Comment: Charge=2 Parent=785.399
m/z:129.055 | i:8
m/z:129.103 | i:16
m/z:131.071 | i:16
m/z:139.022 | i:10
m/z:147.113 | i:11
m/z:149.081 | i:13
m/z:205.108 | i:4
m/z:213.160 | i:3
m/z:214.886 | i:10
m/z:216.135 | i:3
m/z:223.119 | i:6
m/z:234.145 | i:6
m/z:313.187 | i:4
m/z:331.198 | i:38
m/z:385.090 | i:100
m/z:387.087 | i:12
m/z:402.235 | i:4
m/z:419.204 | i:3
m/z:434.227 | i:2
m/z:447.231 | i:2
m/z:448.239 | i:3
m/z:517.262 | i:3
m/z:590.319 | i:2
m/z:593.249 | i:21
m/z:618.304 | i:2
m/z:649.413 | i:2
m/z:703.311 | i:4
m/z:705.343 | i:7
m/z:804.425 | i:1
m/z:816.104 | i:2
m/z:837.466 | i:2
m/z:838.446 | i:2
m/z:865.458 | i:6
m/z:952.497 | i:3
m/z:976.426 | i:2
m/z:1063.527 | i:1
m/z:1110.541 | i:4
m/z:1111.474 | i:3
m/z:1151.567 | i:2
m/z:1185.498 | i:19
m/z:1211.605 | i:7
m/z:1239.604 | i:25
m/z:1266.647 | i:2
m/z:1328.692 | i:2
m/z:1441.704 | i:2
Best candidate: FRDGYLISTGEPSK
Conf.: confident
Runners-up: none
Elemental formula: C70H108N18O23
Explained intensity: 34%
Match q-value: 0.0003
Interpreted peaks: {"129.103": "y1-H2O+", "147.113": "y1+", "216.135": "y2-H2O+", "234.145": "y2+", "313.187": "y3-H2O+", "331.198": "y3+", "419.204": "b3+", "517.262": "y5+", "618.304": "y6+", "705.343": "y7+", "837.466": "a7+", "865.458": "b7+", "952.497": "b8+", "1211.605": "a11+", "1239.604": "b11+"}

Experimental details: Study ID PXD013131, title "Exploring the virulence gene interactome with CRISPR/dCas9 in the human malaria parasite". The material is from Plasmodium falciparum 3D7. Sample conditions: strain: 3D7. Enzymatic digestion was performed using trypsin. MS instrument: Q Exactive HF-X | fragmentation: HCD.